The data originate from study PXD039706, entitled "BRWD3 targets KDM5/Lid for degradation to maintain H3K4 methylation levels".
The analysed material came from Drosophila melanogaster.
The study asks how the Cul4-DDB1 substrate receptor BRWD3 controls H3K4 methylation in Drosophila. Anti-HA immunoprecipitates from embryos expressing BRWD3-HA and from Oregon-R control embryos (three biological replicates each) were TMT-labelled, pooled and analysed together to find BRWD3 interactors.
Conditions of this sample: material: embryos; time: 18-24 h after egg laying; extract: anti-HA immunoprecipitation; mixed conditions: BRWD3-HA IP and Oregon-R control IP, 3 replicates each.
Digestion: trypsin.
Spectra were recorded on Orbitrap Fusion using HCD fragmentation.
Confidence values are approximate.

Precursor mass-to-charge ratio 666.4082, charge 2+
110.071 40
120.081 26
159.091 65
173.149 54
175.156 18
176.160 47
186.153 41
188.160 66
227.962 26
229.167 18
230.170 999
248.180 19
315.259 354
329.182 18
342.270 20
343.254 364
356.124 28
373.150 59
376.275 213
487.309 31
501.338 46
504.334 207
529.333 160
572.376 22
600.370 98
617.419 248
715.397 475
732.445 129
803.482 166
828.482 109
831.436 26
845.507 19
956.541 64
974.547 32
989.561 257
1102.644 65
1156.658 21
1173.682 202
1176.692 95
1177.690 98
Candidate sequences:
1. [TMT6plex]-IWADIQK[TMT6plex] | 95%
Chemical formula: C57[13C]8H104N12[15N]2O15 | Monoisotopic mass: 1330.8015 Da | Bonds covered: 6 of 6 | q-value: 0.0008 | Neutral mass: 1330.802 Da | Order not fixed by the main ion series: none
Peak assignments:
159.091 → immonium W
230.170 → cleaved tag
315.259 → a1+
343.254 → b1+
373.150 → internal WAD
376.275 → y1+
487.309 → y2-NH3+
501.338 → a2+
504.334 → y2+
529.333 → b2+
572.376 → a3+
600.370 → b3+
617.419 → y3+
715.397 → b4+
732.445 → y4+
803.482 → y5+
828.482 → b5+
956.541 → b6+
989.561 → y6+